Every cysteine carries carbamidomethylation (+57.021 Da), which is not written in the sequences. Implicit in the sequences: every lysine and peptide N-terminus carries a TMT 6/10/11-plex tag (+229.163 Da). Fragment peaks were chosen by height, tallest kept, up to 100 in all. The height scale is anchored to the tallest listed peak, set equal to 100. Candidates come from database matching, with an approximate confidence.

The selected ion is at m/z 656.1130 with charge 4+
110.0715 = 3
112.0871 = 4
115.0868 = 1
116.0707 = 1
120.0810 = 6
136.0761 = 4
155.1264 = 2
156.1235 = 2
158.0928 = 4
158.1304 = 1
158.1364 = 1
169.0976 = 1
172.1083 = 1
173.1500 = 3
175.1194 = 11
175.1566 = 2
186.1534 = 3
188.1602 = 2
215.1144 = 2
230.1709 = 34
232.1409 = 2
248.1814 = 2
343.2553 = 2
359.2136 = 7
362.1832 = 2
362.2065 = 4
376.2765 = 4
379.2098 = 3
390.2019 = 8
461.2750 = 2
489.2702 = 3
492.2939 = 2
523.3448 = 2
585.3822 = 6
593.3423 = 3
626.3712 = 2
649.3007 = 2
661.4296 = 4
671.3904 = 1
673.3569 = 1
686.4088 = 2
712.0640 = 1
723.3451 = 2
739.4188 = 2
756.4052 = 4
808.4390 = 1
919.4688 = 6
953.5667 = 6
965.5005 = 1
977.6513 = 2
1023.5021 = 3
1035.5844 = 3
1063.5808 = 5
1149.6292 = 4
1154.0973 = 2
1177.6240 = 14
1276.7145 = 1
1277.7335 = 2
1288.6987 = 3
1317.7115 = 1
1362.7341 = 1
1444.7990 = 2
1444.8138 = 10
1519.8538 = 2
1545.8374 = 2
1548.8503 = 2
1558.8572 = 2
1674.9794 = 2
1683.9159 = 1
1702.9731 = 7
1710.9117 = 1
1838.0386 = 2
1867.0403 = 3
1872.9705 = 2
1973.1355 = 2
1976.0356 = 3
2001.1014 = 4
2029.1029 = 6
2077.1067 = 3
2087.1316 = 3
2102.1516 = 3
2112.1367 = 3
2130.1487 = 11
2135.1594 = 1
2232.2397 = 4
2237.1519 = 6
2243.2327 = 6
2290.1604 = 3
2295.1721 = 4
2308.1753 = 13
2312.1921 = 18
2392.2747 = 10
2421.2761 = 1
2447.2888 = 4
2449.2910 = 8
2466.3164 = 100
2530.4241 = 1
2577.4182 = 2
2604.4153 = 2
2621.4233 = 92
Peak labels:
175.1194,y(1) +R
232.1409,y(2) +G
379.2098,y(3) +F
492.2939,y(4) +L
593.3423,y(5) +T
756.4052,y(6) +Y
919.4688,y(7) +Y
1444.8138,y(10) +PAK
1558.8572,y(11) +N
1973.1355,y(13) +GK
2232.2397,y(15) +VC
390.2019,b(1) +C
489.2702,b(2) +V
649.3007,b(3) +C
1063.5808,b(5) +GK
1177.6240,b(6) +N
673.3569,b(8)^2 +PA
1702.9731,b(9) +K
2029.1029,b(11) +YY
2130.1487,b(12) +T
2243.2327,b(13) +L
158.0928,y(1)-NH3
215.1144,y(2)-NH3
362.1832,y(3)-NH3
2112.1367,b(12)-H2O
362.2065,a(1)
461.2750,a(2)
1035.5844,a(5)
1149.6292,a(6)
1674.9794,a(9)
2001.1014,a(11)
2102.1516,a(12)
2621.4233,precursor
112.0871,immonium R-NH3
120.0810,immonium F
136.0761,immonium Y
230.1709,whole tag
Best hit: CVCGKNPAKYYTLFGR
Assignment confidence: near certain
Also possible: none
Elemental formula: C110[13C]12H192N27[15N]3O29S2
Calculated mass: 2620.4227 Da
Precursor mass error: +0.1 ppm
Share of listed intensity explained: 50%
Backbone bonds with an ion: 13 of 15
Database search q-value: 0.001
From protein: Bifunctional glutamate/proline--tRNA ligase (EPRS1, P07814)
Protein positions: 1495-1510
Order not fixed by the main ion series: G4-K5, P7-A8

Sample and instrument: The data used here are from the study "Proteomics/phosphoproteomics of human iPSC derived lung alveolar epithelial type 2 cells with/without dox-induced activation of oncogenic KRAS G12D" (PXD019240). Sample source (organism): Homo sapiens. The sample: strain: iPSC line with NKX2-1 GFP and SFTPC tdTomato reporters; material: iPSC-derived alveolar epithelial type 2 cells; genotype: doxycycline-inducible KRAS G12D in AAVS1; extract: whole proteome; tmt mix: doxycycline vs vehicle. The proteins were cleaved with trypsin. Measurements were performed with Q Exactive HF-X as the instrument. Fragment m/z values are singly charged equivalents where a charge could be assigned, and as recorded otherwise.